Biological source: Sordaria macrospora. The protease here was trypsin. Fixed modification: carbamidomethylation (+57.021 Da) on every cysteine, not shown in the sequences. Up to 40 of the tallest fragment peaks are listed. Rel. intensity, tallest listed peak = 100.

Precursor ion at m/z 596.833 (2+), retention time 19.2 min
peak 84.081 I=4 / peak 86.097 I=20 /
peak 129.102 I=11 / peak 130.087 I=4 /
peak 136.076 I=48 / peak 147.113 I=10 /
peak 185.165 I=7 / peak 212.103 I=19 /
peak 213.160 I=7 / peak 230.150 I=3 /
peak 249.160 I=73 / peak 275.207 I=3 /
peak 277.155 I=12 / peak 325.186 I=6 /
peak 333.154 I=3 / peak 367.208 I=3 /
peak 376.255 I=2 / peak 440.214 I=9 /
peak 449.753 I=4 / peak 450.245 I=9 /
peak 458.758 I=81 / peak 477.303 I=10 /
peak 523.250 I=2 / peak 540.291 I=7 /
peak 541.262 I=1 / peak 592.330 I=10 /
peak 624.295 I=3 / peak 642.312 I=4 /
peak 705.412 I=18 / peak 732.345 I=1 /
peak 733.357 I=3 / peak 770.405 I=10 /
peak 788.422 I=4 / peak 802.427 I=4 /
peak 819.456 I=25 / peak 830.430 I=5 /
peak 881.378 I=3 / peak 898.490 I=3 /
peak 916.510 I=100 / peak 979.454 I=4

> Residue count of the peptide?
It contains 10 residues.

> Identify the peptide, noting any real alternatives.
* LYPNLDTTKK, confident

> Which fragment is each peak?
916.510 y8
458.758 y8++
249.160 a2
136.076 imm(Y)
819.456 y7
86.097 imm(L/I)
212.103 internal PN
705.412 y6
277.155 b2
129.102 y1-H2O
592.330 y5
147.113 y1
477.303 y4
440.214 internal PNLD
450.245 y8-NH3++
540.291 y9++
325.186 internal PNL
449.753 y8-H2O++
130.087 y1-NH3
802.427 y7-NH3
642.312 internal PNLDTT
84.081 imm(K-NH3)
275.207 y2
230.150 internal TK
376.255 y3
541.262 internal PNLDT

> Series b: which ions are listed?
b2.